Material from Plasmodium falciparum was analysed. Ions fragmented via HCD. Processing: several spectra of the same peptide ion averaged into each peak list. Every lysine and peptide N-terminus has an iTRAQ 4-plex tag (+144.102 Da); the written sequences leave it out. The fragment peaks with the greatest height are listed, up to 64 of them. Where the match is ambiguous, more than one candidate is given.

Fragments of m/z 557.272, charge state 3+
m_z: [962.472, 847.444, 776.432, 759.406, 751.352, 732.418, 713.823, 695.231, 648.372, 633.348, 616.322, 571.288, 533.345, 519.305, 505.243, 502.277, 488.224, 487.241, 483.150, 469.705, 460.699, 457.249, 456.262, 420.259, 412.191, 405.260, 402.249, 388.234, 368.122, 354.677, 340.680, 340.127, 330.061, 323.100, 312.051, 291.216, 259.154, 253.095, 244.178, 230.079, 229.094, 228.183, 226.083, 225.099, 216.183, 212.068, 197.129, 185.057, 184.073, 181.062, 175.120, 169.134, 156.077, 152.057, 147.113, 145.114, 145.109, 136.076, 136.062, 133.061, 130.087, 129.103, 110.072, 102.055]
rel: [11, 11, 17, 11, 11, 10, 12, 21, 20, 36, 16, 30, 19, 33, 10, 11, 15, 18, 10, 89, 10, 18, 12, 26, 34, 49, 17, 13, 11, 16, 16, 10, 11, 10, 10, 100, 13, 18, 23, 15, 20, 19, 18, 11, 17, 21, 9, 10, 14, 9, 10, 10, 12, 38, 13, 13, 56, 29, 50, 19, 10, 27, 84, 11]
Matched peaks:
291.216 → y1
405.260 → y2
519.305 → y3
633.348 → y4
732.418 → y5
847.444 → y6
962.472 → y7
713.823 → y11^2
244.178 → b1
456.262 → b3
571.288 → b4
354.677 → b5^2
412.191 → b6^2
469.705 → b7^2
388.234 → y2-NH3
502.277 → y3-NH3
616.322 → y4-NH3
460.699 → b7-H2O^2
216.183 → a1
225.099 → int. DH-CO
229.094 → int. NN
253.095 → int. DH
368.122 → int. DDH
483.150 → int. DDHD
695.231 → int. PDDHDD
110.072 → imm. H
145.109 → whole tag
Likeliest peptide: VPDDHDDVNNNK (confidence 99%)
Modifications: only the fixed ones
Molecular formula: C63[13C]6H108N20[15N]2O26
Theoretical neutral mass: 1668.7947 Da